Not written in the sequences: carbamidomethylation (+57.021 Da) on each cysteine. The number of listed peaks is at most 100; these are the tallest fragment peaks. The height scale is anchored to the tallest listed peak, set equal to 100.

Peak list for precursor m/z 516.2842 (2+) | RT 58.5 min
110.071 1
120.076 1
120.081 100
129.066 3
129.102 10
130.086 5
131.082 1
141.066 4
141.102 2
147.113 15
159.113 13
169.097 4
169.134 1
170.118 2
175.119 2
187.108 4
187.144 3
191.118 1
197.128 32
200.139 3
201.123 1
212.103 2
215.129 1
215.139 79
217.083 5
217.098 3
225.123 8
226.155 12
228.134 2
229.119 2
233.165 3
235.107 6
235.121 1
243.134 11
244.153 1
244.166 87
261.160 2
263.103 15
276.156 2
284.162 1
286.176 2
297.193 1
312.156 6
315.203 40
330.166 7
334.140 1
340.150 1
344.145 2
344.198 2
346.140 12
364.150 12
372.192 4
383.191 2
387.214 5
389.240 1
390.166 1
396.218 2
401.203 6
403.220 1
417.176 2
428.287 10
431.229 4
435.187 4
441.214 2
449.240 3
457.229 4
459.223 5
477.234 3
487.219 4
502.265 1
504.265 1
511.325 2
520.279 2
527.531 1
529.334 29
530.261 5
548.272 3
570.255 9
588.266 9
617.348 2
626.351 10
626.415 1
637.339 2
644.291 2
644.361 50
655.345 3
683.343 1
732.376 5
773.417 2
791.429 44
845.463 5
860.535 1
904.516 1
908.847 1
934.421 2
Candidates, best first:
- SVIDLDIEK | 0.90
Molecular formula: C45H78N10O17 | Calculated monoisotopic mass: 1030.5546 Da | Bonds covered: 7 of 8 | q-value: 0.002 | Protein's organism: Dehalobacter restrictus | Precursor neutral mass: 1030.554 Da | Order taken from the database: S1-V2
Matched peaks: {"147.11": "y_1+", "159.11": "a_2+", "129.10": "y_1-H2O+", "130.09": "y_1-NH3+", "732.38": "y_6+", "845.46": "y_7+", "187.11": "b_2+", "169.10": "b_2-H2O+", "617.35": "y_5+", "276.16": "y_2+", "389.24": "y_3+", "504.27": "y_4+"}
Looks chimeric with: ELFDTIAPK/2 at m/z 517.28, with b_2+ 243.13, y_2+ 244.17, y_3+ 315.20, y_4+ 428.29, y_5+ 529.33, y_6+ 644.36, y_7+ 791.43, y_8+ 904.52

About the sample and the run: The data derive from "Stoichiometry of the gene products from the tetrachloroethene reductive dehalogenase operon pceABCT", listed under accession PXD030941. Sample source (organism): Dehalobacter restrictus. Digestion: trypsin. MS instrument: Orbitrap Exploris 480 | fragmentation: HCD.